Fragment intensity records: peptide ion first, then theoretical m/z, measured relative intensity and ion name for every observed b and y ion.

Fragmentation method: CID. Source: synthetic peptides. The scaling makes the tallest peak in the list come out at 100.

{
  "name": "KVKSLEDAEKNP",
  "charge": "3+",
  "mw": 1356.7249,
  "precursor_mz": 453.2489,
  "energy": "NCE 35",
  "peak_list": [[178.6364, 1, "b3++"], [179.6079, 1, "y3++"], [222.1525, 1, "b4++"], [228.1707, 3, "b2"], [230.1135, 5, "y2"], [244.1292, 1, "y4++"], [278.6945, 2, "b5++"], [279.6477, 2, "y5++"], [337.1612, 13, "y6++"], [343.2158, 4, "b6++"], [356.2656, 4, "b3"], [358.2085, 9, "y3"], [400.7292, 21, "b7++"], [401.6825, 3, "y7++"], [436.2478, 34, "b8++"], [443.2976, 20, "b4"], [458.2245, 1, "y8++"], [487.2511, 17, "y4"], [500.7691, 5, "b9++"], [501.7405, 1, "y9++"], [556.3817, 56, "b5"], [558.2882, 29, "y5"], [564.8166, 67, "b10++"], [565.7880, 21, "y10++"], [615.3223, 36, "y11++"], [621.8381, 100, "b11++"], [673.3151, 17, "y6"], [685.4243, 6, "b6"], [800.4512, 4, "b7"], [802.3577, 1, "y7"], [871.4883, 2, "b8"], [1000.5309, 7, "b9"], [1002.4738, 1, "y9"], [1128.6259, 1, "b10"]]
}

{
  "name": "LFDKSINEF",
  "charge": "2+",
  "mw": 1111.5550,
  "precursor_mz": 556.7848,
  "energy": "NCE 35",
  "peak_list": [[166.0863, 9, "y1"], [261.1598, 30, "b2"], [295.1288, 6, "y2"], [296.1605, 1, "b5++"], [376.1867, 10, "b3"], [409.1718, 20, "y3"], [474.2453, 39, "b8++"], [500.2427, 4, "y8++"], [504.2816, 9, "b4"], [522.2559, 3, "y4"], [591.3137, 4, "b5"], [609.2878, 9, "y5"], [704.3978, 27, "b6"], [737.3828, 10, "y6"], [818.4407, 24, "b7"], [852.4098, 100, "y7"], [947.4833, 45, "b8"], [999.4782, 8, "y8"]]
}

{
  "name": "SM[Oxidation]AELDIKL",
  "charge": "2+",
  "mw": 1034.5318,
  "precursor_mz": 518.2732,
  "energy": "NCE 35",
  "peak_list": [[235.0747, 28, "b2"], [260.1969, 49, "y2"], [301.1996, 1, "y5++"], [306.1118, 13, "b3"], [365.7209, 2, "y6++"], [373.2809, 58, "y3"], [401.2395, 1, "y7++"], [435.1544, 19, "b4"], [452.7259, 99, "b8++"], [474.7572, 11, "y8++"], [488.3079, 20, "y4"], [548.2385, 14, "b5"], [601.3920, 21, "y5"], [663.2654, 51, "b6"], [730.4345, 23, "y6"], [776.3495, 86, "b7"], [801.4716, 100, "y7"], [904.4445, 17, "b8"], [948.5070, 1, "y8"]]
}

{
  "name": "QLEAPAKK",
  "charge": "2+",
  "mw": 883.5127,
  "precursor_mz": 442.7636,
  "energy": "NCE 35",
  "peak_list": [[147.1128, 31, "y1"], [222.1525, 3, "y4++"], [242.1499, 60, "b2"], [275.2078, 15, "y2"], [322.1923, 7, "y6++"], [346.2449, 15, "y3"], [371.1925, 50, "b3"], [443.2976, 3, "y4"], [514.3348, 79, "y5"], [539.2824, 79, "b5"], [643.3774, 100, "y6"], [738.4145, 20, "b7"], [756.4614, 15, "y7"]]
}

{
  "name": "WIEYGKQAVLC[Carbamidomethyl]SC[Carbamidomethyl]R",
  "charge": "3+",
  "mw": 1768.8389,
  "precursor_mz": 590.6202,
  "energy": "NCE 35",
  "peak_list": [[168.0784, 1, "y2++"], [175.1190, 1, "y1"], [291.6098, 2, "y4++"], [300.1707, 10, "b2"], [335.1496, 2, "y2"], [348.1518, 11, "y5++"], [389.2001, 1, "b6++"], [397.6860, 2, "y6++"], [422.1816, 12, "y3"], [429.2133, 6, "b3"], [433.2046, 1, "y7++"], [453.2294, 1, "b7++"], [488.7480, 6, "b8++"], [497.2339, 1, "y8++"], [538.2822, 19, "b9++"], [561.2814, 1, "y9++"], [582.2123, 30, "y4"], [589.7921, 1, "y10++"], [594.8242, 1, "b10++"], [649.2980, 2, "b5"], [671.3237, 20, "y11++"], [674.8395, 8, "b11++"], [695.2963, 28, "y5"], [718.3556, 1, "b12++"], [735.8450, 100, "y12++"], [777.3930, 2, "b6"], [792.3871, 7, "y13++"], [794.3647, 4, "y6"], [798.3709, 1, "b13++"], [865.4019, 2, "y7"], [905.4516, 1, "b7"], [976.4887, 4, "b8"], [993.4604, 1, "y8"], [1075.5571, 5, "b9"], [1188.6411, 2, "b10"]]
}